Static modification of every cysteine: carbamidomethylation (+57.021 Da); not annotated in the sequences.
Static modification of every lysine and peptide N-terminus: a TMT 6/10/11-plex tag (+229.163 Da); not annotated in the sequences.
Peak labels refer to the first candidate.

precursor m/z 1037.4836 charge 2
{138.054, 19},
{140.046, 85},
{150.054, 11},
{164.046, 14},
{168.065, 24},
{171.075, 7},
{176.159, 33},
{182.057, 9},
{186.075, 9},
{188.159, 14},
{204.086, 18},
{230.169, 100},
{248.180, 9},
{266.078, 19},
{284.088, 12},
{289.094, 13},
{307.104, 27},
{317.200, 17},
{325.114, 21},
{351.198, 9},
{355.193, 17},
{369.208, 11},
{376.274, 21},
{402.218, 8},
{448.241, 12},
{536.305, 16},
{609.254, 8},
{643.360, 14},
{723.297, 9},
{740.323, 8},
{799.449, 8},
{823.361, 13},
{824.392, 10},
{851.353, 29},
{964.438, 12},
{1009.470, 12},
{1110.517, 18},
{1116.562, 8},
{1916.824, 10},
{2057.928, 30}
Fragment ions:
ion	m/z
y1 +K	376.274
y2 +C	536.305
y4 +CQ	824.392
y6 +GQ	1009.470
y7 +T	1110.517
b1 +S	317.200
b2 +M	448.241
b4 +CN(+0.98)	723.297
b5 +Q	851.353
b6 +I	964.438
a5	823.361
tag ion	230.169
Peptide call: SMCN(+0.98)QITGQCQCK
Conf.: probable
PTMs: deamidation on N4; Elemental formula: C76[13C]8H142N22[15N]2O28S4; Precursor error: +0.4 ppm; Share of listed intensity explained: 36%; Bonds covered: 9 of 12; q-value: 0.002; Observed mass: 2072.953 Da

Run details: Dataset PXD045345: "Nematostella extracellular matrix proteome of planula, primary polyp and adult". Species of origin: Nematostella vectensis. Experimental condition: material: decellularized mesoglea (extracellular matrix). Proteins were digested with trypsin. Note that the instrument was Q Exactive.